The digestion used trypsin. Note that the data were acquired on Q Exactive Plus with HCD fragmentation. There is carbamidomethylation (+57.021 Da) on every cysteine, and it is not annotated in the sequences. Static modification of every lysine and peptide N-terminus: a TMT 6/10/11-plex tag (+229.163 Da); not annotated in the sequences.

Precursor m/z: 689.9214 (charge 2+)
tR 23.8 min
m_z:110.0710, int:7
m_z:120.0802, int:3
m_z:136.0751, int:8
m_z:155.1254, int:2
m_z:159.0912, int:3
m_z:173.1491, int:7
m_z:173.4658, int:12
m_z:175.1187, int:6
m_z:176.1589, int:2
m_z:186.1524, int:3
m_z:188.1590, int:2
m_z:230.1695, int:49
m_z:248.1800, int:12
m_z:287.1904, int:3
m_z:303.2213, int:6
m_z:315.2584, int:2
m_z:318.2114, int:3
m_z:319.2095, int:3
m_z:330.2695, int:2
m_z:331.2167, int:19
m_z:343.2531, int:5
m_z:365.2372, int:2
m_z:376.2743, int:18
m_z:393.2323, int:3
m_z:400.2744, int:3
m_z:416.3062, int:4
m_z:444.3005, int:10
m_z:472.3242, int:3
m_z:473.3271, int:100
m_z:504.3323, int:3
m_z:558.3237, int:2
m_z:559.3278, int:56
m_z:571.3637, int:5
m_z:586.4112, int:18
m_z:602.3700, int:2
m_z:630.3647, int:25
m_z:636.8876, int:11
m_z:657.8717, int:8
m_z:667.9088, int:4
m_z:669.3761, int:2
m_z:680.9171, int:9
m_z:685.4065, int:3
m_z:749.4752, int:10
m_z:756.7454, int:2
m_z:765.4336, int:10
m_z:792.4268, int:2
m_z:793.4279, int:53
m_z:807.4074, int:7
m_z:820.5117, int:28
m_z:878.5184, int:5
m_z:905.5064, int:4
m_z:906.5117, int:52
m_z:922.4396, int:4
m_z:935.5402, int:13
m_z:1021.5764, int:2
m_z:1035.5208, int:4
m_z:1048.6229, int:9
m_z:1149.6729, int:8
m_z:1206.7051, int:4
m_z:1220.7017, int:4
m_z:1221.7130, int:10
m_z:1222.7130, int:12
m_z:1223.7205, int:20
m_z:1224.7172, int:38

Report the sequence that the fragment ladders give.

Converting the precursor at m/z 689.9214 (2+) to neutral mass gives 1377.828 Da.

The y-ion series, read from the C-terminus, with a start of 19.018 (water plus a proton):
y1 376.2743: +357.2565 = K(+229.16)
y2 473.3271: +97.0528 = P
y3 586.4112: +113.0841 = L/I
y4 749.4752: +163.0640 = Y
y5 820.5117: +71.0365 = A
y6 935.5402: +115.0285 = D
y7 1048.6229: +113.0827 = L/I
MH+ minus the last y ion: 330.21 = T with the terminal +229.16

b ions read from the N-terminal end; the starting point is a proton (1.007):
b1 331.2167: +330.2094 = T with the terminal +229.16
b2 444.3005: +113.0838 = L/I
b3 559.3278: +115.0273 = D
b4 630.3647: +71.0369 = A
b5 793.4279: +163.0632 = Y
b6 906.5117: +113.0838 = L/I
Difference between MH+ less water and the last b ion: 454.31 = a gap that fits K(+229.16) + P (order open)

This spectrum was matched to TIDAYLPK, which has a computed mass of 1377.827 Da. The ladders do not distinguish L from I.

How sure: 99%
Peak labels:
376.2743  y1
473.3271  y2
586.4112  y3
749.4752  y4
820.5117  y5
935.5402  y6
1048.6229  y7
331.2167  b1
444.3005  b2
559.3278  b3
630.3647  b4
793.4279  b5
906.5117  b6
303.2213  a1
416.3062  a2
602.3700  a4
765.4336  a5
878.5184  a6
680.9171  precursor-H2O 2+
136.0751  immonium Y
230.1695  cleaved tag